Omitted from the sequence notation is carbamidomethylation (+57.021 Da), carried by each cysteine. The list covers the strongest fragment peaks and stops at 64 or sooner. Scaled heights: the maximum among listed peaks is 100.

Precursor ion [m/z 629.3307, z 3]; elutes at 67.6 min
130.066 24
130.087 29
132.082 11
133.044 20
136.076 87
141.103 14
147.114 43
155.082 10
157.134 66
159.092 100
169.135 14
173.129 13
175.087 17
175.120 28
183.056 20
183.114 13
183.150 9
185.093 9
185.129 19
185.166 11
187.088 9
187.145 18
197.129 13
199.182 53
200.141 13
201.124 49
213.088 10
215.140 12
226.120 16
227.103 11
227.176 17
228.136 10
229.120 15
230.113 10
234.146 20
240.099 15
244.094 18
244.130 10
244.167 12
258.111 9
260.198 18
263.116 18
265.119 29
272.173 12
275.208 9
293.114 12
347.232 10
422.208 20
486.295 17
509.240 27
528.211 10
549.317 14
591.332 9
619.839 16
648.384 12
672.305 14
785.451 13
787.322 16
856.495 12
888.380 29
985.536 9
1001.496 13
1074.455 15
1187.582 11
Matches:
- YEQQVGPVEAHVFGGLR, probability 90%
Modifications: none | Elemental formula: C85H128N24O25 | Cleavages seen: 9 of 16 | Measured neutral mass: 1884.970 Da | Residues whose order the peaks leave open: Y1-E2, Q3-V5, P7-V8, F13-L16
Fragment matches:
immonium Y	136.076
y1	175.120
a2	265.119
b2	293.114
y5	549.317
y11++	591.332
y12++	619.839
y6	648.384
y7	785.451
y8	856.495
y9	985.536
Probably co-isolated: ALWTDYSGMSK, 2+, precursor 629.80. Ions: y1 147.114, b2 185.129, y2 234.146, y4 422.208, y5 509.240, y6 672.305, y8 888.380, y9 1074.455

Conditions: The study covers Candidatus Kuenenia stuttgartensis and Candidatus Brocadia sapporoensis. The sample: material: enrichment culture biomass. The peptides result from digestion with trypsin. Run on Q Exactive, fragmented with HCD.